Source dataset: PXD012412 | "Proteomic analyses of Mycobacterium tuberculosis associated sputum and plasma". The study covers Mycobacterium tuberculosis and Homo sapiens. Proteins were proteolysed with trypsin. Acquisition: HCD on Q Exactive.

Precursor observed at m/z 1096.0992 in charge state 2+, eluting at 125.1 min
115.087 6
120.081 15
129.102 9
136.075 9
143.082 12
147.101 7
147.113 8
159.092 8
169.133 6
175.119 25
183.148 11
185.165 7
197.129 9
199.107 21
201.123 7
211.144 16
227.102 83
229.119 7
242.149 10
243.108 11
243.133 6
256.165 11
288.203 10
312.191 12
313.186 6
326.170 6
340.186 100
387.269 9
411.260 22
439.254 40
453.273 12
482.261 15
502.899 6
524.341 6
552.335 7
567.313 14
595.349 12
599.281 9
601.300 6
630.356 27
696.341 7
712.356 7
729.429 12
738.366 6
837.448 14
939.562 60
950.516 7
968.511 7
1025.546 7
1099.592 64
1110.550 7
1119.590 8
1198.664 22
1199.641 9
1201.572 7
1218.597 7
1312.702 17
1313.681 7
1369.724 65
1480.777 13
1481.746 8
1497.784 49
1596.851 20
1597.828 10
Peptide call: (carb)-VLPELVQGNVC(cam)PLVNEVLR
ID confidence: 80%
Could also be: nothing close
Peak labels: 175.119 y1 | 288.203 y2 | 387.269 y3 | 630.356 y5 | 729.429 y6 | 939.562 y8 | 1099.592 y9 | 1198.664 y10 | 1312.702 y11 | 1369.724 y12 | 1497.784 y13 | 1596.851 y14 | 968.511 y17²⁺ | 143.082 b1 | 256.165 b2 | 482.261 b4 | 595.349 b5 | 115.087 a1 | 183.148 int LP-CO | 199.107 int PE-CO | 201.123 int EV-CO | 211.144 int LP | 227.102 int PE | 229.119 int EV | 243.133 int EL | 340.186 int LPE | 439.254 int PELV | 453.273 int LPEL | 567.313 int PELVQ